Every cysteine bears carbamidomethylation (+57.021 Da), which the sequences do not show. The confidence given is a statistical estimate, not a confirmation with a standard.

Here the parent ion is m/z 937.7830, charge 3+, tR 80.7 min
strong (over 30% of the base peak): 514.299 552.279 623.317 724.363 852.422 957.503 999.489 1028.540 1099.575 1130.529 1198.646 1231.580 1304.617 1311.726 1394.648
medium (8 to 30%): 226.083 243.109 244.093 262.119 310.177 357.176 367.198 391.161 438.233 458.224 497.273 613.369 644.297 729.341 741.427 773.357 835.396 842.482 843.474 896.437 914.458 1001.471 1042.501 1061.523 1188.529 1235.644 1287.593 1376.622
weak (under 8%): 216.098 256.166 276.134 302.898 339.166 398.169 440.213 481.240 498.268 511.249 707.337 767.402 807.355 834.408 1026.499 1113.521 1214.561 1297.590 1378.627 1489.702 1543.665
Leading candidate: AALNQSSIEFNELYTMFQTANAGYK (high, 99%)
Formula: C125H187N31O41S | Calculated monoisotopic mass: 2810.3221 Da | Error: +1.8 ppm | Intensity explained: 56% | Bonds covered: 16 of 24 | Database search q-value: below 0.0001 | Residues the ladder does not order: A1-L3, N4-Q5, S6-E9, N11-E12, Y24-K25
Annotated peaks: int(QS) = 216.098 | int(NE-H2O) = 226.083 | int(NQ) = 243.109 | int(NE) = 244.093 | b3 = 256.166 | int(FN) = 262.119 | int(FQ) = 276.134 | y2 = 310.177 | int(NEL-H2O) = 339.166 | int(NEL) = 357.176 | y3 = 367.198 | int(EFN) = 391.161 | y4 = 438.233 | b5-NH3 = 481.240 | b5 = 498.268 | y5 = 552.279 | y6 = 623.317 | y7-NH3 = 707.337 | y7 = 724.363 | b8-H2O = 767.402 | y8-H2O = 834.408 | y8-NH3 = 835.396 | y8 = 852.422 | b9 = 914.458 | y9 = 999.489 | b10 = 1061.523 | y10 = 1130.529 | y11-NH3 = 1214.561 | y11 = 1231.580 | b12-NH3 = 1287.593 | b12 = 1304.617 | y12-H2O = 1376.622 | y12 = 1394.648 | y13-H2O = 1489.702

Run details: Recorded for this sample: organism: Treponema phagedenis; material: cell pellet. Cleavage enzyme: trypsin. Spectra were acquired on Q Exactive.